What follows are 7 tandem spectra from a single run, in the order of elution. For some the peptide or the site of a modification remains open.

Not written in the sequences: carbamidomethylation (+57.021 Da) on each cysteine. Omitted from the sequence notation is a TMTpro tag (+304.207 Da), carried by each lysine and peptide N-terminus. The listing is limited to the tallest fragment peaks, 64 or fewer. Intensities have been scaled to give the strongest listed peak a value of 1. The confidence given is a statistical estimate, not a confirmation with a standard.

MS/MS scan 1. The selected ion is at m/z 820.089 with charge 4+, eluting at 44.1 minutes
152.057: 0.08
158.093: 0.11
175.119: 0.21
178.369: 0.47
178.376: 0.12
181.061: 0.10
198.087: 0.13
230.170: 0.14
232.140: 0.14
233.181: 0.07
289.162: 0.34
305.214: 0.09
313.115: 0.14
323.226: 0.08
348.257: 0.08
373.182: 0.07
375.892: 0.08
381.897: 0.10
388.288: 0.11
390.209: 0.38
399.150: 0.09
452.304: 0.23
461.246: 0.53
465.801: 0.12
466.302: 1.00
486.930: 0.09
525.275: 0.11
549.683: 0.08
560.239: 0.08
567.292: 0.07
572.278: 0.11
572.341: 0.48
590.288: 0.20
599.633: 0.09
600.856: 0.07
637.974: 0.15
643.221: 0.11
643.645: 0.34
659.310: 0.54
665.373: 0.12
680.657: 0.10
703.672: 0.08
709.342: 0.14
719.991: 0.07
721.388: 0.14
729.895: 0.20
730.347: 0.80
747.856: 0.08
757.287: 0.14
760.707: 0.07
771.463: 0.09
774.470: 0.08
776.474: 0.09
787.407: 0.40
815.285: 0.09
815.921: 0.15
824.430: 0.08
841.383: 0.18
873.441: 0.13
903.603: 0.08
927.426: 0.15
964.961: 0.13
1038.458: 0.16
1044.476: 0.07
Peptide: GKHPDGEEDGNS[+79.9663]DQS[+79.9663]QAS[+79.9663]EATGGR
Estimated probability: 0.95
Competing matches: -
Peaks accounted for: 175.119 [y(1)]; 232.140 [y(2)]; 289.162 [y(3)]; 390.209 [y(4)]; 461.246 [y(5)]; 590.288 [y(6)]; 757.287 [y(7)]; 466.302 [b(3)(2+)]; 572.341 [b(5)(2+)]; 381.897 [b(5)(3+)]; 600.856 [b(6)(2+)]; 665.373 [b(7)(2+)]; 729.895 [b(8)(2+)]; 486.930 [b(8)(3+)]; 787.407 [b(9)(2+)]; 525.275 [b(9)(3+)]; 815.921 [b(10)(2+)]; 158.093 [y(1)-NH3]; 373.182 [y(4)-NH3]; 572.278 [y(6)-H2O]; 659.310 [y(7)-H3PO4]; 730.347 [y(8)-H3PO4]; 721.388 [b(8)-NH3(2+)]; 964.961 [b(13)-H3PO4(2+)]; 903.603 [a(3)]; 399.150 [internal-PDGE]; 643.221 [internal-PDGEED]; 305.214 [intact tag]

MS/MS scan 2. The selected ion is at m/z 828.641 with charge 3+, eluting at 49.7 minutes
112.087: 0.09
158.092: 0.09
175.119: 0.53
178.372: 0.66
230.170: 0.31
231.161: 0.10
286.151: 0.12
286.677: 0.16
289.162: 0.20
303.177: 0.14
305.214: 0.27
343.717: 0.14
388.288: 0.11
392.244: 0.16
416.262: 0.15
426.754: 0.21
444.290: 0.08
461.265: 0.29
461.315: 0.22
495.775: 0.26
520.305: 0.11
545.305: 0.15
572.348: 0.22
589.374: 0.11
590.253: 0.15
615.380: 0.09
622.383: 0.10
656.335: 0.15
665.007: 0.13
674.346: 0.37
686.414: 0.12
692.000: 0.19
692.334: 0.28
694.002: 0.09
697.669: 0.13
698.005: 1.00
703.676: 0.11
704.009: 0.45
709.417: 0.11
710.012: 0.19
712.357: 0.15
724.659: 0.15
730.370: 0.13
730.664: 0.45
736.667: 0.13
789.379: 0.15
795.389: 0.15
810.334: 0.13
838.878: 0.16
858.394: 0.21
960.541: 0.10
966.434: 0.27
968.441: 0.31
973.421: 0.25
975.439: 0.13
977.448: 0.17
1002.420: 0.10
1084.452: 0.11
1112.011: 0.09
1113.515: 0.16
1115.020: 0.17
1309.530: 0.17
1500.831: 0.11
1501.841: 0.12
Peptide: RQPPS[+79.9663]S[+79.9663]S[+79.9663]EDS[+79.9663]DEELQR
Estimated probability: 0.99
Competing matches: -
Peaks accounted for: 175.119 [y(1)]; 303.177 [y(2)]; 416.262 [y(3)]; 545.305 [y(4)]; 674.346 [y(5)]; 789.379 [y(6)]; 461.315 [b(1)]; 231.161 [b(1)(2+)]; 589.374 [b(2)]; 343.717 [b(3)(2+)]; 392.244 [b(4)(2+)]; 158.092 [y(1)-NH3]; 286.151 [y(2)-NH3]; 656.335 [y(5)-H2O]; 858.394 [y(7)-H3PO4]; 973.421 [y(8)-H3PO4]; 572.348 [b(2)-NH3]; 286.677 [b(2)-NH3(2+)]; 426.754 [b(5)-H3PO4(2+)]; 112.087 [imm. R-NH3]; 305.214 [intact tag]

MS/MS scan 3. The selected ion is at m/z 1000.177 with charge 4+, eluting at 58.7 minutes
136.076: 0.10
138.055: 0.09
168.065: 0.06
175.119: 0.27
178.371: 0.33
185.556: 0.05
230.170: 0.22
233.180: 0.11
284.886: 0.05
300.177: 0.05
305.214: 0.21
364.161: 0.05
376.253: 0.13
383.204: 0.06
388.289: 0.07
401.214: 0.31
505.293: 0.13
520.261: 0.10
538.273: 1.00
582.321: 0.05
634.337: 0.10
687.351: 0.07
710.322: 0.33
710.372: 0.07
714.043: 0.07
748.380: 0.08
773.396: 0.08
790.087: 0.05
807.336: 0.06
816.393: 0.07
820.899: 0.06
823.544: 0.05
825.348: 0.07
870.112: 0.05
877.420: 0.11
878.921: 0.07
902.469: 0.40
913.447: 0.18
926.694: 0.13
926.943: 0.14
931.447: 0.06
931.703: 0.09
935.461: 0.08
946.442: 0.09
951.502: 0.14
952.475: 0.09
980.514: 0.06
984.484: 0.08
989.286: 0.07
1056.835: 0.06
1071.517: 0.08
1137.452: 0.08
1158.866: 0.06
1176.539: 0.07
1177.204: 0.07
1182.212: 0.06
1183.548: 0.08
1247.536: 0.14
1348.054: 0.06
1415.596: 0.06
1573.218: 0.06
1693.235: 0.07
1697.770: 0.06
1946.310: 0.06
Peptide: AEEGGES[+79.9663]EGDAS[+79.9663]EKDAKEGGS[+79.9663]DGDHPER
Estimated probability: 0.95
Competing matches: -
Peaks accounted for: 175.119 [y(1)]; 401.214 [y(3)]; 538.273 [y(4)]; 710.322 [y(6)]; 825.348 [y(7)]; 376.253 [b(1)]; 505.293 [b(2)]; 634.337 [b(3)]; 748.380 [b(5)]; 877.420 [b(6)]; 383.204 [y(3)-H2O]; 520.261 [y(4)-H2O]; 807.336 [y(7)-H2O]; 1137.452 [y(11)-H3PO4]; 820.899 [y(13)-H3PO4(2+)]; 946.442 [b(7)-H3PO4]; 1247.536 [b(10)-H3PO4]; 364.161 [internal-HPE]; 305.214 [intact tag]

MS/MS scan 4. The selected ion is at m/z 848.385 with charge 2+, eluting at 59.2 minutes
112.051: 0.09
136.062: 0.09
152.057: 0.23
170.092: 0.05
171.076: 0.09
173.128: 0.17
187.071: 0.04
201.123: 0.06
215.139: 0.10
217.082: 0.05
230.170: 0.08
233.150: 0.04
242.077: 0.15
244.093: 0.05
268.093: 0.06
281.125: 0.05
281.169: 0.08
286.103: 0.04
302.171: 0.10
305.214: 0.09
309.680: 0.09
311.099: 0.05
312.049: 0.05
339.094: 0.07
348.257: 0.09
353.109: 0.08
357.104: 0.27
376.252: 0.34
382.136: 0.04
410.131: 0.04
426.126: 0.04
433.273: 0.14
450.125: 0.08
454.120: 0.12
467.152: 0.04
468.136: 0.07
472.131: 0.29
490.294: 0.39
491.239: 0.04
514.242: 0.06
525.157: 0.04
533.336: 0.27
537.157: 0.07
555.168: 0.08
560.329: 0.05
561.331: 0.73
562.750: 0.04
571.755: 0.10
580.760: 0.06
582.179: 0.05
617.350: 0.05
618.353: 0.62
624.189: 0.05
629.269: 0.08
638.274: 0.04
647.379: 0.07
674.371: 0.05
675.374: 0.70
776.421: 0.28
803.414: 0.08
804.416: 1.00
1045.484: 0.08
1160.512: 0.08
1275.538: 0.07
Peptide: AGGAGGEGS[-18.0106]DDDTSLT
Estimated probability: 0.75
Competing matches: AGGAGGEGSD[-18.0106]DDTSLT (confidence 0.05)
The doubt is over which residue is modified.
Peaks accounted for under the best match: 233.150 [y(2)]; 376.252 [b(1)]; 433.273 [b(2)]; 490.294 [b(3)]; 561.331 [b(4)]; 618.353 [b(5)]; 675.374 [b(6)]; 804.416 [b(7)]; 1045.484 [b(10)]; 1160.512 [b(11)]; 1275.538 [b(12)]; 215.139 [y(2)-H2O]; 302.171 [y(3)-H2O]; 348.257 [a(1)]; 533.336 [a(4)]; 647.379 [a(6)]; 776.421 [a(7)]; 173.128 [internal-SL-CO]; 187.071 [internal-GE]; 201.123 [internal-SL]; 217.082 [internal-DT]; 242.077 [internal-GS[-18.0106]D]; 244.093 [internal-GGE]; 357.104 [internal-GS[-18.0106]DD]; 305.214 [intact tag]

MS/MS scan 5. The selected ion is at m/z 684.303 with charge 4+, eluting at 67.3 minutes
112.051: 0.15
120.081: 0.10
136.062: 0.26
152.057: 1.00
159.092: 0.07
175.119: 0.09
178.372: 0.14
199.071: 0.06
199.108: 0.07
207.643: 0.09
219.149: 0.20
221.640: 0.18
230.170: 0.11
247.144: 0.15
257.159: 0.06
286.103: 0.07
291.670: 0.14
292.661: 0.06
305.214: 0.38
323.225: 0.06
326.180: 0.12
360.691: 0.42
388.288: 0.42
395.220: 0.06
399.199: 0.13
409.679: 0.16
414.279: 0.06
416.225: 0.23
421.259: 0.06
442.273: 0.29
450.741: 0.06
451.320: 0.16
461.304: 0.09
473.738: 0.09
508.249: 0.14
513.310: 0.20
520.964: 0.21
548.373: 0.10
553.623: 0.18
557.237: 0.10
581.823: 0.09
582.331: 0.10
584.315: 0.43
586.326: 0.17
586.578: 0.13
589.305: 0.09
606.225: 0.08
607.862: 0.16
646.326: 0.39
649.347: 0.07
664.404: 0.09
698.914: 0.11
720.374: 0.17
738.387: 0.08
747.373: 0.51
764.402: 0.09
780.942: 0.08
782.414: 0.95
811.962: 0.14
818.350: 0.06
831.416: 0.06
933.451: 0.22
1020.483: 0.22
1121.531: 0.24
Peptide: HAS[+79.9663]S[+79.9663]S[+79.9663]PES[+79.9663]LKPTPAPGSR
Estimated probability: 0.99
Competing matches: -
Peaks accounted for: 175.119 [y(1)]; 416.225 [y(4)]; 584.315 [y(6)]; 292.661 [y(6)(2+)]; 782.414 [y(8)]; 607.862 [y(9)(2+)]; 664.404 [y(10)(2+)]; 442.273 [b(1)]; 221.640 [b(1)(2+)]; 513.310 [b(2)]; 257.159 [b(2)(2+)]; 399.199 [y(4)-NH3]; 764.402 [y(8)-H2O]; 698.914 [y(11)-H3PO4(2+)]; 811.962 [y(13)-H3PO4(2+)]; 582.331 [b(3)-H3PO4]; 291.670 [b(3)-H3PO4(2+)]; 414.279 [a(1)]; 305.214 [intact tag]

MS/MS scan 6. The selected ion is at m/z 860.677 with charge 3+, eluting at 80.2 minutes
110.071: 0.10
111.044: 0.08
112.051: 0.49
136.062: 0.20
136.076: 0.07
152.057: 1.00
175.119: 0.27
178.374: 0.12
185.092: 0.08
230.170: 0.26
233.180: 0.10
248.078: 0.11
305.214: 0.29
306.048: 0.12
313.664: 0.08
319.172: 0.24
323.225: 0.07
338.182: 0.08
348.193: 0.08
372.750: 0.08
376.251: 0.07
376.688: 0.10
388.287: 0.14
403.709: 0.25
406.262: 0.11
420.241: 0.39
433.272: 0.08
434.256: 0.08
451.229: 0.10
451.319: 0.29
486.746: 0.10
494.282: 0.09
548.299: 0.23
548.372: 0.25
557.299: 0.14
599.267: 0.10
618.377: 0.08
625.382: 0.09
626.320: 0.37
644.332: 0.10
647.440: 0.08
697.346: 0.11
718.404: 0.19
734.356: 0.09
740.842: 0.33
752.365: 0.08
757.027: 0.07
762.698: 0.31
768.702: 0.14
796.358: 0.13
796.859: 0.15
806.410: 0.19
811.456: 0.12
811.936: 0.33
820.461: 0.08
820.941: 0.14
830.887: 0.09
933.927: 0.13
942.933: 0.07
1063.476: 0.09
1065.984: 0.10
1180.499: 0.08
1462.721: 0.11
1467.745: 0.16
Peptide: DHS[+79.9663]PT[+79.9663]PSVFNS[+79.9663]DEERYR
Estimated probability: 0.80
Competing matches: DHS[+79.9663]PT[+79.9663]PS[+79.9663]VFNSDEERYR (confidence 0.10)
The doubt is over which residue is modified.
Peaks accounted for under the best match: 175.119 [y(1)]; 338.182 [y(2)]; 494.282 [y(3)]; 752.365 [y(5)]; 376.688 [y(5)(2+)]; 420.241 [b(1)]; 557.299 [b(2)]; 734.356 [y(5)-H2O]; 599.267 [y(9)-H3PO4(2+)]; 740.842 [y(12)-H3PO4(2+)]; 626.320 [b(3)-H3PO4]; 313.664 [b(3)-H3PO4(2+)]; 110.071 [imm. H]; 136.076 [imm. Y]; 305.214 [intact tag]

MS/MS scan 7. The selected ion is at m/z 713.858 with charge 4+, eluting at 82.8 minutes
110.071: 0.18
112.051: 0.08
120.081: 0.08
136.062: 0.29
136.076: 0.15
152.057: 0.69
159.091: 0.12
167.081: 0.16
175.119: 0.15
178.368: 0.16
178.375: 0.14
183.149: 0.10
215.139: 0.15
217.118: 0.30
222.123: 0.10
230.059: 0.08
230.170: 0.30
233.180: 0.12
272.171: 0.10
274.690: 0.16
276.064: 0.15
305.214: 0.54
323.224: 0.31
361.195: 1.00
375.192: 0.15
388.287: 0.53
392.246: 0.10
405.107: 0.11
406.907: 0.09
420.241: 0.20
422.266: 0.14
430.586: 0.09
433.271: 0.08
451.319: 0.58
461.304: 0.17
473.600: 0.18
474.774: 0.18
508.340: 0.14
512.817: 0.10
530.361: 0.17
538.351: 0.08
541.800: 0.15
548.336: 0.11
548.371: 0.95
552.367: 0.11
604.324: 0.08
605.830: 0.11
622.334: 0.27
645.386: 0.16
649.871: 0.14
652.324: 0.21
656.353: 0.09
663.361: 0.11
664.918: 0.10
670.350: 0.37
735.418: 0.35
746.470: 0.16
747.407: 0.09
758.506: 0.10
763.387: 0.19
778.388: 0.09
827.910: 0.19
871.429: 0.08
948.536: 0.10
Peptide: DKDDQEWESTS[+79.9663]PPKPT
Estimated probability: 0.85
Competing matches: DKDDQEWEST[+79.9663]SPPKPT (confidence 0.10)
The doubt is over which residue is modified.
Peaks accounted for under the best match: 217.118 [y(2)]; 746.470 [y(4)]; 422.266 [y(5)(2+)]; 420.241 [b(1)]; 541.800 [b(4)(2+)]; 605.830 [b(5)(2+)]; 670.350 [b(6)(2+)]; 763.387 [b(7)(2+)]; 827.910 [b(8)(2+)]; 871.429 [b(9)(2+)]; 392.246 [a(1)]; 159.091 [imm. W]; 305.214 [intact tag]

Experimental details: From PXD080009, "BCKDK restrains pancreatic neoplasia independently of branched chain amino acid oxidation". The sample originates from Mus musculus. Sample conditions: material: pancreas tissue; extract: phosphopeptide enrichment (Fe-NTA). Digested with trypsin. For these measurements the instrument was Orbitrap Fusion Lumos and fragmentation was done by HCD.